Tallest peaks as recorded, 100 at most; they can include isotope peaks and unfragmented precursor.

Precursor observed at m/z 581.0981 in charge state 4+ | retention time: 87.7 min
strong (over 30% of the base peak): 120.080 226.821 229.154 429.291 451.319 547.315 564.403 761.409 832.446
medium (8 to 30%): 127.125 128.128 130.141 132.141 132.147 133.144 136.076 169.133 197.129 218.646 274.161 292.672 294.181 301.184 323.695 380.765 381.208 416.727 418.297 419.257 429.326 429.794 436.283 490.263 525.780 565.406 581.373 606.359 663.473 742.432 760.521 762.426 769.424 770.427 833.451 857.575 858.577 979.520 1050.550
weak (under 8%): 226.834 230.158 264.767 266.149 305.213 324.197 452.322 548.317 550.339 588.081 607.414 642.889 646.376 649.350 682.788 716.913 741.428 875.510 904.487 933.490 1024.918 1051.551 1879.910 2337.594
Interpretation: [TMTpro]-NQVDAFALTSLPPVIK[TMTpro]
Assignment confidence: very strong
Other possibilities: none found
Precursor mass error: -0.8 ppm
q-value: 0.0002
Source protein: Putative dehydrogenase (Bd3160, Q6MIJ6)
Neutral mass: 2320.363 Da
Residues whose order the peaks leave open: V3-D4, L8-L11
Fragment matches:
y5++	429.291
y1+	451.319
b2+	547.315
y2+	564.403
b5+	832.446
F immonium	120.080
b4+	761.409
y4+	760.521
y5+	857.575
b7+	1050.550
y5++ isotope	429.794
b5+ isotope	833.451
y2+ isotope	565.406
tag reporter	132.141
b1+	419.257
y3+	663.473
PPV internal	294.181
tag reporter	130.141
tag reporter	133.144
y4++	380.765
y5+ isotope	858.577
tag reporter	128.128
PV-CO internal	169.133
tag reporter	127.125
tag reporter	132.147
b6+	979.520
PV internal	197.129
b2+ isotope	548.317
y1+ isotope	452.322
b7+ isotope	1051.551
intact tag	305.213

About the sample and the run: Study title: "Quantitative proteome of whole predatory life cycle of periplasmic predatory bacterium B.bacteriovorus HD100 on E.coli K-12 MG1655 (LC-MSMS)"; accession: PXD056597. Sample species: Bdellovibrio bacteriovorus HD100. Experimental condition: strain: HD100 and K-12 MG1655; material: cell pellet; genotype: wild type; medium: Ca/HEPES buffer. Protease for the digest: trypsin. Acquisition instrument: Orbitrap Fusion Lumos.